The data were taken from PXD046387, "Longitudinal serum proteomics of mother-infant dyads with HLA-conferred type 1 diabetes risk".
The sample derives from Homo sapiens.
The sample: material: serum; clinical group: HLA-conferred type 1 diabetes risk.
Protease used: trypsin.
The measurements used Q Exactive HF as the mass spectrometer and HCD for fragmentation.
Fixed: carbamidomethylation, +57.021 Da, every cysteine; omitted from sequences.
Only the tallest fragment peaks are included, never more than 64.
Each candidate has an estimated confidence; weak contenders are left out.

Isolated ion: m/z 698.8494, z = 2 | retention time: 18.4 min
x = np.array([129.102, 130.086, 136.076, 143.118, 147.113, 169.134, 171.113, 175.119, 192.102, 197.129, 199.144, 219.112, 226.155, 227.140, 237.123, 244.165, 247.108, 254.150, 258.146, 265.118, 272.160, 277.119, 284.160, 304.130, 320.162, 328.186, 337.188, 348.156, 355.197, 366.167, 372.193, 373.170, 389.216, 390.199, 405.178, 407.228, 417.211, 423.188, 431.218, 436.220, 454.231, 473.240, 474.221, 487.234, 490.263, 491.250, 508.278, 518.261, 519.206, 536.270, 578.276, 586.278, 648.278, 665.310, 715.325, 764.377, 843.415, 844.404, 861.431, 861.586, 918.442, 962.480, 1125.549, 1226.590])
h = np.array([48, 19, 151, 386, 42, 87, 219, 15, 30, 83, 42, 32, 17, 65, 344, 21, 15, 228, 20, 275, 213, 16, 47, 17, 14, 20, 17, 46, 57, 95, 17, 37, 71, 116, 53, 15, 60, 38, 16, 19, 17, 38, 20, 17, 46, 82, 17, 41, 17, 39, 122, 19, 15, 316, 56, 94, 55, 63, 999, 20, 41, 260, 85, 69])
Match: GITYTPVSSTNEK
Match confidence: 99%
Calculated mass: 1395.6882 Da; Mass error: -2.8 ppm; Explained intensity: 86%; Cleavages seen: 10 of 12; Species: Homo sapiens; Precursor neutral mass: 1395.684 Da; Peptide ends: one end was not made by the enzyme
Assignments:
129.102 → y1-H2O
130.086 → y1-NH3
136.076 → imm(Y)
143.118 → a2
147.113 → y1
169.134 → int. PV-CO
171.113 → b2
197.129 → int. PV
237.123 → int. TY-CO
244.165 → a3
247.108 → int. TY-H2O
254.150 → b3-H2O
258.146 → y2-H2O
265.118 → int. TY
272.160 → b3
284.160 → int. PVS
348.156 → int. TYT-H2O
366.167 → int. TYT
373.170 → y3-NH3
390.199 → y3
417.211 → b4-H2O
431.218 → y8++
473.240 → y4-H2O
474.221 → y4-NH3
491.250 → y4
508.278 → a5
518.261 → b5-H2O
536.270 → b5
578.276 → y5
648.278 → y6-NH3
665.310 → y6
764.377 → y7
843.415 → y8-H2O
844.404 → y8-NH3
861.431 → y8
962.480 → y9
1125.549 → y10
1226.590 → y11